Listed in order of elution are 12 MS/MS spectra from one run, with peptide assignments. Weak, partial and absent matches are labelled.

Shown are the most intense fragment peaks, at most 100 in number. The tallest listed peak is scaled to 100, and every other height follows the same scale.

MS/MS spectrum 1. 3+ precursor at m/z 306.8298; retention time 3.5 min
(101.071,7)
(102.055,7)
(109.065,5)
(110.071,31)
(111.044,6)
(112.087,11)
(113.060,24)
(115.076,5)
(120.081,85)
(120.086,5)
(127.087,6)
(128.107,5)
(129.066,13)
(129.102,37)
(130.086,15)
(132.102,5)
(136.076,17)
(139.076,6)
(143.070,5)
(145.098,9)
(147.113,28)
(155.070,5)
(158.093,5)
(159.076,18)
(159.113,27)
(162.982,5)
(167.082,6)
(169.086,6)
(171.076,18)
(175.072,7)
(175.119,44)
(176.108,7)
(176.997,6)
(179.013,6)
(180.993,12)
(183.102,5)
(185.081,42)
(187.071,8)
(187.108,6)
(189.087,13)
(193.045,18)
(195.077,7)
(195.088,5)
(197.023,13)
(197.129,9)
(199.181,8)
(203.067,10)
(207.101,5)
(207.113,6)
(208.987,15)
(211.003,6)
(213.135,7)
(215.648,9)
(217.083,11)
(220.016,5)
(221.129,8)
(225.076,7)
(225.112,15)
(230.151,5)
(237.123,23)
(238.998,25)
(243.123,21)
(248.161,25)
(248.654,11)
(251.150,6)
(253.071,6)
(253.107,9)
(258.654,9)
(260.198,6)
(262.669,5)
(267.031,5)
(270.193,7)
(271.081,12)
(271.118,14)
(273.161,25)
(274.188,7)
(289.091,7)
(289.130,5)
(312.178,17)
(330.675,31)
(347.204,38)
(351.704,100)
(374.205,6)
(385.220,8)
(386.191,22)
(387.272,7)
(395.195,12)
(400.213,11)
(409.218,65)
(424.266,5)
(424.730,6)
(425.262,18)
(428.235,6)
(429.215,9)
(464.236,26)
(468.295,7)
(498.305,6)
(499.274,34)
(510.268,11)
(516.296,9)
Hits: {"TDSVANRR": "45%", "none of these": "55%"}
Measured neutral mass: 917.468 Da
Marked peaks:
351.704,y6++
409.218,y7++
175.119,y1+
499.274,y4-NH3+
189.087,a2+
217.083,b2+
112.087,immonium R-NH3
400.213,y7-H2O++
516.296,y4+
258.654,y4++
428.235,y3-NH3+
158.093,y1-NH3+

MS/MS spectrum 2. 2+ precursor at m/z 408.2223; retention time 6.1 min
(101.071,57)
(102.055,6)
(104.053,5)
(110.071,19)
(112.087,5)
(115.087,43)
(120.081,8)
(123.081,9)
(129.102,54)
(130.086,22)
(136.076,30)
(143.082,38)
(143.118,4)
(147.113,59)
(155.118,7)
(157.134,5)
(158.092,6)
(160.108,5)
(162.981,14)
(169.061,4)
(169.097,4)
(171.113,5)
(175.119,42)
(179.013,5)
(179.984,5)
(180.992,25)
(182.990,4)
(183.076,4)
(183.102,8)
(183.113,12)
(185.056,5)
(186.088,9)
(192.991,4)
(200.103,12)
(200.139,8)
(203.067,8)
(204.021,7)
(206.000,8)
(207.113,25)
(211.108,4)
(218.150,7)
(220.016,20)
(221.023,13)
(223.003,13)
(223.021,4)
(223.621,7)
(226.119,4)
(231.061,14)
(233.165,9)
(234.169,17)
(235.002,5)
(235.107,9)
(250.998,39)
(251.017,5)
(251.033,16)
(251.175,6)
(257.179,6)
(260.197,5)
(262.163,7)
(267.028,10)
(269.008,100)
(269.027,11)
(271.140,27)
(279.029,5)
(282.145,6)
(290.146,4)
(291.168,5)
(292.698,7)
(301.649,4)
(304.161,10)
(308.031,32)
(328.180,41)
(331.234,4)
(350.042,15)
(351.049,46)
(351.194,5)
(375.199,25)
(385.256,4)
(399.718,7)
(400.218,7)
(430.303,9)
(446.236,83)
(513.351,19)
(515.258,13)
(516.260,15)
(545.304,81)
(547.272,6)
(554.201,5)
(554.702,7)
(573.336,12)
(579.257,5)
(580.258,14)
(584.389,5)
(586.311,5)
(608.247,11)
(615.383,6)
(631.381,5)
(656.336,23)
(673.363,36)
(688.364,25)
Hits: {"AQAQLER": "40%", "AAGAVVGDR": "10%", "none of these": "50%"}
Measured neutral mass: 814.430 Da
Marked peaks for the first candidate:
545.304,y4+
101.071,immonium Q
175.119,y1+
271.140,b3+
200.103,b2+
304.161,y2+
400.218,y3-NH3+
158.092,y1-NH3+
102.055,immonium E
112.087,immonium R-NH3
183.076,b2-NH3+

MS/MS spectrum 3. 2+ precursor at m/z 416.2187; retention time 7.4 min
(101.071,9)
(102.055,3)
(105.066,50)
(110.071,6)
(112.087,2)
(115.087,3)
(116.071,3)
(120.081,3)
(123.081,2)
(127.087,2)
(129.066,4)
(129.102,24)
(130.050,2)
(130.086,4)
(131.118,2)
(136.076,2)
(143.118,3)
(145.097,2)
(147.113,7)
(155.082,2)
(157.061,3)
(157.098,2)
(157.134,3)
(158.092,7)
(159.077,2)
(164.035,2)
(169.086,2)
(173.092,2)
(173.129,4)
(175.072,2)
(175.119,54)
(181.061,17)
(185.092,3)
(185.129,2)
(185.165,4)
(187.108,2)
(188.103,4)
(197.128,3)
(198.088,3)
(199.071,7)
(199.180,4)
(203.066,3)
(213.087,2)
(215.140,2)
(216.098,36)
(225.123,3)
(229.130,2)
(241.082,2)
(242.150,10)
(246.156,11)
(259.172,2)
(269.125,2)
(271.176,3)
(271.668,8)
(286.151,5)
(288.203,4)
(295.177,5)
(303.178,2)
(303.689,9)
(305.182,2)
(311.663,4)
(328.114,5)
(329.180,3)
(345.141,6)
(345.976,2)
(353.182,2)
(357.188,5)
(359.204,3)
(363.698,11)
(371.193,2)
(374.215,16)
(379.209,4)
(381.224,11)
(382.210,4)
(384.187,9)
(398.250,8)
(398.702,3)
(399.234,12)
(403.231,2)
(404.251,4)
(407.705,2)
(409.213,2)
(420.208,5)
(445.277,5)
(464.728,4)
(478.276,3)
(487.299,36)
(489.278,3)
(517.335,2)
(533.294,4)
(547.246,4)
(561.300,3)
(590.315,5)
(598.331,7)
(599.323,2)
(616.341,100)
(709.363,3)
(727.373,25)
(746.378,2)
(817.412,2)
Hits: {"SQELQAR": "85%", "none of these": "15%"}
From protein: (S)-3-amino-2-methylpropionate transaminase (gabT, A0ABZ1TYN3)
Organism: Kitasatospora purpeofusca
Measured neutral mass: 830.423 Da
Marked peaks:
616.341,y5+
175.119,y1+
487.299,y4+
216.098,b2+
727.373,y6-NH3+
374.215,y3+
363.698,y6-H2O++
246.156,y2+
242.150,internal LQ
101.071,immonium Q
199.071,b2-NH3+
598.331,y5-H2O+
158.092,y1-NH3+
345.141,b3+
357.188,y3-NH3+
328.114,b3-NH3+
188.103,a2+
102.055,immonium E
198.088,b2-H2O+
353.182,internal QEL-H2O
112.087,immonium R-NH3
407.705,p-NH3++
229.130,y2-NH3+
371.193,internal QEL

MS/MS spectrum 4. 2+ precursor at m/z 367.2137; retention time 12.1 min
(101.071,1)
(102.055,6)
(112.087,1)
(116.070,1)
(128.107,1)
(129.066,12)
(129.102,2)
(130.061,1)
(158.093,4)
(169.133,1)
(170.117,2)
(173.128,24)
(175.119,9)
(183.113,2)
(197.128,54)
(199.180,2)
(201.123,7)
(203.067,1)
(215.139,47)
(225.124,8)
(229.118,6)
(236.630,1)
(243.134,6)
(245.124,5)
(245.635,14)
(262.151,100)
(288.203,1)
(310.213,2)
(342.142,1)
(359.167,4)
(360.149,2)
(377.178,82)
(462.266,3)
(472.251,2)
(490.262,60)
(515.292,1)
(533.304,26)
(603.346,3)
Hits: {"TVASLSR": "35%", "SLASLSR": "10%", "VTTLGSR": "5%", "none of these": "50%"}
Measured neutral mass: 732.413 Da
Marked peaks for the first candidate:
262.151,y2+
533.304,y5+
173.128,a2+
175.119,y1+
201.123,b2+
245.124,y2-NH3+
158.093,y1-NH3+
462.266,y4+
183.113,b2-H2O+
515.292,y5-H2O+
112.087,immonium R-NH3

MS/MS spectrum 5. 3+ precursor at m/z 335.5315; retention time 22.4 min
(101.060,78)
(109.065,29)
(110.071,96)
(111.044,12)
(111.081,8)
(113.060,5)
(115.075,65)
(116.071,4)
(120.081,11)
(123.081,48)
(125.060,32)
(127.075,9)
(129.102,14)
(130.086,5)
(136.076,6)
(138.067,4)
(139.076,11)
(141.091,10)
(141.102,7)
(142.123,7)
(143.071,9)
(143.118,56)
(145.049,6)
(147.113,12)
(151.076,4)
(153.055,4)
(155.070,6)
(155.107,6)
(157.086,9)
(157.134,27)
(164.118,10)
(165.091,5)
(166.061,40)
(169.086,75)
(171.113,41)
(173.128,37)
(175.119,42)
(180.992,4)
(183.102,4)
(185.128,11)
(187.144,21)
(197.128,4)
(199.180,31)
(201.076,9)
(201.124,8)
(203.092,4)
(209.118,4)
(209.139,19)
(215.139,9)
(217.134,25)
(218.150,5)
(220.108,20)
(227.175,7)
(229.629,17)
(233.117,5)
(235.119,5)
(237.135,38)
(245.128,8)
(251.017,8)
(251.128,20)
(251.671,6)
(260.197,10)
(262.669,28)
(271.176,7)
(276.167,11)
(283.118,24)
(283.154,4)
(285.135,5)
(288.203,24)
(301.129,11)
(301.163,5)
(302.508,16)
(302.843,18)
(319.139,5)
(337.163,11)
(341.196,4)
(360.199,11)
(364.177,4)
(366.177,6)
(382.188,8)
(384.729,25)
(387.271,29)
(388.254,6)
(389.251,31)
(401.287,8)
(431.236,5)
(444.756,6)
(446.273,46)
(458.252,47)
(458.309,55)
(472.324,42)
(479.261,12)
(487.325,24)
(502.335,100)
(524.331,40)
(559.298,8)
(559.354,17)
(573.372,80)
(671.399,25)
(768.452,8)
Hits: no confident match
Measured neutral mass: 1003.573 Da

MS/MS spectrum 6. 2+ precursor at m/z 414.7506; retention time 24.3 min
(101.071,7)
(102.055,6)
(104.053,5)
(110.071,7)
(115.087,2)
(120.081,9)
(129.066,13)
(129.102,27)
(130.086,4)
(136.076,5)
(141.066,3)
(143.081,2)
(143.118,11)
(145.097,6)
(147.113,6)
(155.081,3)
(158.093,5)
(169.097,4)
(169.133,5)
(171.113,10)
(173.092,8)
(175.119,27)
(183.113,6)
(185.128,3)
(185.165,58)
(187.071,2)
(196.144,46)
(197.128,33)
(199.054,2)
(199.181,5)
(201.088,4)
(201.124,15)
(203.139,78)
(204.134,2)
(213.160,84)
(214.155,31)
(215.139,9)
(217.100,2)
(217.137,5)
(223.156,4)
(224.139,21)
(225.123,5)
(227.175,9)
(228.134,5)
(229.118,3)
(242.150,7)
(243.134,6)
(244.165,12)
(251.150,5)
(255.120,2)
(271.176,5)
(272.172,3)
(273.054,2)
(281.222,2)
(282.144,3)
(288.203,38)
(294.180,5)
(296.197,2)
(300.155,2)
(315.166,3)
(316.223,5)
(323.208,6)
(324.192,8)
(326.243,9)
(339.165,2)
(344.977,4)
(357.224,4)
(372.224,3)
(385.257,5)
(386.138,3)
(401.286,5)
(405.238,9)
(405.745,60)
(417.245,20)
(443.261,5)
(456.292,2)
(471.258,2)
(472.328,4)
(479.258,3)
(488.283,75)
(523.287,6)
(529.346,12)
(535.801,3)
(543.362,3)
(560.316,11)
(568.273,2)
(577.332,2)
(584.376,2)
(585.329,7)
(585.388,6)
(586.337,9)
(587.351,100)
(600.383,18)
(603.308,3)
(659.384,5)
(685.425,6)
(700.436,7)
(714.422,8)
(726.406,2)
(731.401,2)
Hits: {"QIVAELR": "98%"}
From protein: Protein translocase subunit SecE (secE, A0A2A2UBN8)
Organism: Streptomyces albidoflavus
Measured neutral mass: 827.487 Da
Marked peaks:
587.351,y5+
488.283,y4+
405.745,p-H2O++
288.203,y2+
214.155,a2+
175.119,y1+
224.139,b2-H2O+
417.245,y3+
324.192,b3-NH3+
101.071,a1+
242.150,b2+
700.436,y6+
102.055,immonium E
323.208,b3-H2O+
523.287,b5-H2O+
158.093,y1-NH3+
225.123,b2-NH3+
271.176,y2-NH3+
294.180,y5++
282.144,internal VAE-H2O
300.155,internal VAE
471.258,y4-NH3+

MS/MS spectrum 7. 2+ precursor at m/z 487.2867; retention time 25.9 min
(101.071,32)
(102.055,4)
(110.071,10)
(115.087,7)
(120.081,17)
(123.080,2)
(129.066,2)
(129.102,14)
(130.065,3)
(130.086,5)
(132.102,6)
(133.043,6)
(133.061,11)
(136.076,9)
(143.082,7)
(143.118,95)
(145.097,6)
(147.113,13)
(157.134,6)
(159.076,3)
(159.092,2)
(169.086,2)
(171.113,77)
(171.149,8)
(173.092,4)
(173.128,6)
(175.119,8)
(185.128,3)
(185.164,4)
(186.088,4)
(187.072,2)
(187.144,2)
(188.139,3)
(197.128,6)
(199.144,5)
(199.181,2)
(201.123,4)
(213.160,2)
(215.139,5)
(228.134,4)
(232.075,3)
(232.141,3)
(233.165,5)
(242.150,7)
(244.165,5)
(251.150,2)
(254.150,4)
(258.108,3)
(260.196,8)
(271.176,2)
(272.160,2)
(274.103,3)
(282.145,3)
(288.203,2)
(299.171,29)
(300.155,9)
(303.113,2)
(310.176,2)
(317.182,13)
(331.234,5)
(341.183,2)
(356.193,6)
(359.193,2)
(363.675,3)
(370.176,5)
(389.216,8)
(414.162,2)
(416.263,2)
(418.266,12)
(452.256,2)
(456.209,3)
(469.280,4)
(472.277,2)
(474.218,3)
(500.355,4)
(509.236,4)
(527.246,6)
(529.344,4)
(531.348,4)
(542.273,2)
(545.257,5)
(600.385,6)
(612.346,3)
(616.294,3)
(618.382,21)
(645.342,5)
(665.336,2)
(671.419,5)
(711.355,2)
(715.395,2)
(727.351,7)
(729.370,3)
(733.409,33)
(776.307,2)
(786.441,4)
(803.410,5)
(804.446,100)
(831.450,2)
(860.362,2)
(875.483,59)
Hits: {"QLGGSLITGK": "85%", "none of these": "15%"}
Measured neutral mass: 972.559 Da
Marked peaks:
101.071,a1+
299.171,b3+
618.382,y6+
129.102,y1-H2O+
147.113,y1+
418.266,y4+
242.150,b2+
356.193,b4+
130.086,y1-NH3+
531.348,y5+
282.145,b3-NH3+
271.176,a3+
715.395,y8-NH3+

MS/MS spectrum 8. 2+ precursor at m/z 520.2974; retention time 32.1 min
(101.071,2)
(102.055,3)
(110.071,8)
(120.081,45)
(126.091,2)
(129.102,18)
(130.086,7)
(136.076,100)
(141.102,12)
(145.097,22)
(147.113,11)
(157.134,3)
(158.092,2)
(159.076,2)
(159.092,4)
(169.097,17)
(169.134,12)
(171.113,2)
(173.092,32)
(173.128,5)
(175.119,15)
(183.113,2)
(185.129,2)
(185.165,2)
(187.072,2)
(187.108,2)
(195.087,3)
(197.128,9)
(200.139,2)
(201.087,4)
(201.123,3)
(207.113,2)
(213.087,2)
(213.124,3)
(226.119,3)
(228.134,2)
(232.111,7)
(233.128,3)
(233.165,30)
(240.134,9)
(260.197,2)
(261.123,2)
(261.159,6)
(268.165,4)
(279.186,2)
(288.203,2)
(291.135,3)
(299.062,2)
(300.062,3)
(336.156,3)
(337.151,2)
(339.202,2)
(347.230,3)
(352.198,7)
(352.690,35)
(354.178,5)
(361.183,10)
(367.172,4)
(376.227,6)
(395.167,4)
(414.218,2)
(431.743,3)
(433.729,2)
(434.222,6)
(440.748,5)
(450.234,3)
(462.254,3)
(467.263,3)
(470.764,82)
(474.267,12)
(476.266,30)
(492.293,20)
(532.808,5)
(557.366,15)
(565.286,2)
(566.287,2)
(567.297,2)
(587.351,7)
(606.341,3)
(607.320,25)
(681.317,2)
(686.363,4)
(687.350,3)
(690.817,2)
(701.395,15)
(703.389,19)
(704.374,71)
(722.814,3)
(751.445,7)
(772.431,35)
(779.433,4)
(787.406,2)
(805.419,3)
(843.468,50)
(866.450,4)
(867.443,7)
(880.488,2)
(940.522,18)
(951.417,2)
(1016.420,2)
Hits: {"VPAANLLGER": "99%"}
From protein: Acyl-CoA dehydrogenase family protein (OHA16_26050, A0ABZ1U4M5)
Organism: Kitasatospora purpeofusca
Measured neutral mass: 1038.580 Da
Marked peaks:
470.764,y9++
843.468,y8+
772.431,y7+
940.522,y9+
701.395,y6+
175.119,y1+
474.267,y4+
169.134,a2+
361.183,y3+
197.128,b2+
240.134,internal PAA
587.351,y5+
354.178,internal PAAN
268.165,b3+
467.263,internal PAANL
462.254,y9-NH3++
102.055,immonium E
158.092,y1-NH3+
339.202,b4+

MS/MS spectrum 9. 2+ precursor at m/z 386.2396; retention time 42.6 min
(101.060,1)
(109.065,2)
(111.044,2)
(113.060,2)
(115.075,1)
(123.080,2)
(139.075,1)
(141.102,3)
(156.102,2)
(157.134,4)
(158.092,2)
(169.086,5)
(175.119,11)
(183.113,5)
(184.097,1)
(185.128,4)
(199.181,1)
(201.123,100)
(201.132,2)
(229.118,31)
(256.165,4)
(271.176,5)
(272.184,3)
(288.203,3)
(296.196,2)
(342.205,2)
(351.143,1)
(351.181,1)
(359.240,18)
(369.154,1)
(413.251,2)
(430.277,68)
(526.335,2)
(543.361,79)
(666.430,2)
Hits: not identified
Measured neutral mass: 770.465 Da

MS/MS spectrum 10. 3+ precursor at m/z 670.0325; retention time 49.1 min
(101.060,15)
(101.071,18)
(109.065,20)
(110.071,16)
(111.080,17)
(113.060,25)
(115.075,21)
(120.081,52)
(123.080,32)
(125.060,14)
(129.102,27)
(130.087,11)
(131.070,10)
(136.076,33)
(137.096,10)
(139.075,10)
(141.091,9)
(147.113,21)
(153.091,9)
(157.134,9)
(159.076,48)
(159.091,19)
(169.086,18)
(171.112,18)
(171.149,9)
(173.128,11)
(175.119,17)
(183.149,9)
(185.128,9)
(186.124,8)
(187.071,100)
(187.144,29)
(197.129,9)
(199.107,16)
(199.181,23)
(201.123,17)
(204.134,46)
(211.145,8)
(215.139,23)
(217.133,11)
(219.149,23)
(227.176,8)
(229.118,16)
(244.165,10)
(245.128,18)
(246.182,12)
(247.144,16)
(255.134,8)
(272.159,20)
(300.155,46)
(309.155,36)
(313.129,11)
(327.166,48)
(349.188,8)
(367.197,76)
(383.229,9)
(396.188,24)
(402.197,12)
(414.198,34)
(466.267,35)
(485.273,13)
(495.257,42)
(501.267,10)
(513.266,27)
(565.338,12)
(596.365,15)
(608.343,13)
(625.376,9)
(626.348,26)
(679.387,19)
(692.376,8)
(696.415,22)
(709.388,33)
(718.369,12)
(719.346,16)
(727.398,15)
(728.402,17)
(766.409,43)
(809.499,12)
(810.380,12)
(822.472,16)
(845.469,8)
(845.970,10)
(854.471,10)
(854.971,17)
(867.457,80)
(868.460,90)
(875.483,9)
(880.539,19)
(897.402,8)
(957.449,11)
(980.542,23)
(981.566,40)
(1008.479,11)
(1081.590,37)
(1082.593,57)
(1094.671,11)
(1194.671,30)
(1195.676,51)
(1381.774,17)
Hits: not identified
Measured neutral mass: 2007.076 Da
A peptide near this m/z would explain some peaks: DAIPTQSVLTITSNVVYGK (3+), giving y1+ 147.113, b2+ 187.071, y2+ 204.134, b3+ 300.155, y3+ 367.197, y4+ 466.267, y5+ 565.338, y7+ 766.409, y8+ 867.457, y9+ 980.542, y10+ 1081.590, y11+ 1194.671

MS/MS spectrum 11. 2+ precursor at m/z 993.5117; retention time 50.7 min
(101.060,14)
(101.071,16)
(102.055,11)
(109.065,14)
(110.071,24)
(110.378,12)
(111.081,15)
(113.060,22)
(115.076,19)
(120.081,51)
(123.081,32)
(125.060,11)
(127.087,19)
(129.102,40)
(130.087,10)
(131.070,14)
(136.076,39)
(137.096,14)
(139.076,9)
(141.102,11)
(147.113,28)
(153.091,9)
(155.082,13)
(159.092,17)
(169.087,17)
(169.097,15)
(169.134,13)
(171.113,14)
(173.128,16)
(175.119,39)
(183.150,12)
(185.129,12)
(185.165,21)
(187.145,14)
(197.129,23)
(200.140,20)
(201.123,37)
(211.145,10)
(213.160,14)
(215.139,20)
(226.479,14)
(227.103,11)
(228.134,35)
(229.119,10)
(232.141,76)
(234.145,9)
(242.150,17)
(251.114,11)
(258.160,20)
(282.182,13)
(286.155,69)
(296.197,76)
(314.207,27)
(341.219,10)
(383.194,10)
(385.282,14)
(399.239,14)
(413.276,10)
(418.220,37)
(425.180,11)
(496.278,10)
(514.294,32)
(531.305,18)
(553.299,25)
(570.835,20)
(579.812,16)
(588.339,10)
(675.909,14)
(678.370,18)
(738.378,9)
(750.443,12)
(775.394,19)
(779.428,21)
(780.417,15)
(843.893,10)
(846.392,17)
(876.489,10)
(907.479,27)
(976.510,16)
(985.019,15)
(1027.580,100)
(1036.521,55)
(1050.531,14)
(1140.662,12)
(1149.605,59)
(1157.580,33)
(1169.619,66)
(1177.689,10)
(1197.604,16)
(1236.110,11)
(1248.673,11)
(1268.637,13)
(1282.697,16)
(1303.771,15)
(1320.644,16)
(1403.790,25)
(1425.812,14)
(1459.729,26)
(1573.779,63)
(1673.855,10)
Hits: not identified
Measured neutral mass: 1985.009 Da

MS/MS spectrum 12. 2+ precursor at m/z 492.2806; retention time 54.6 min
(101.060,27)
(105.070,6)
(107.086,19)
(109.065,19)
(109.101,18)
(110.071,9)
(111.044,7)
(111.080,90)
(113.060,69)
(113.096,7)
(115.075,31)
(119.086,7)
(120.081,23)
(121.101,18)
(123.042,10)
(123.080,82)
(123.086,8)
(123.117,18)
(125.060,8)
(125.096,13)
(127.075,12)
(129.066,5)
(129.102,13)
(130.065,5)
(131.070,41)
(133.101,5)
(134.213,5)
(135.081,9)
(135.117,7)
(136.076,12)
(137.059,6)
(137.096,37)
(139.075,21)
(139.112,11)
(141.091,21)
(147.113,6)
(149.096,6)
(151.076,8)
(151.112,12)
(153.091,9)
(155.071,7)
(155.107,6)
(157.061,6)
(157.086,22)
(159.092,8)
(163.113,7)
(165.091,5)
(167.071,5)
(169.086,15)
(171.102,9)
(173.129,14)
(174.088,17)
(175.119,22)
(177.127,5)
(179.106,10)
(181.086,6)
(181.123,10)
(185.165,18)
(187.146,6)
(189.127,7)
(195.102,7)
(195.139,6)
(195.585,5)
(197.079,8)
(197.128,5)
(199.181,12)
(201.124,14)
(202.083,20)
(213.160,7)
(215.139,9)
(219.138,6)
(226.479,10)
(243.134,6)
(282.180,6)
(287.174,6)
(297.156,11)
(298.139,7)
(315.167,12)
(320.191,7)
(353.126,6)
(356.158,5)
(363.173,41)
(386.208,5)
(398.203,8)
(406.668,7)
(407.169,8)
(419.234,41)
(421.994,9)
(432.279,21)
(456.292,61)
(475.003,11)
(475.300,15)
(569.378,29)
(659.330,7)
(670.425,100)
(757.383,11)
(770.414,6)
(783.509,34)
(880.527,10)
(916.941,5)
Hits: no confident match
Measured neutral mass: 982.547 Da

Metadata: Protease: trypsin. Recorded with HCD fragmentation (instrument: Orbitrap Exploris 480).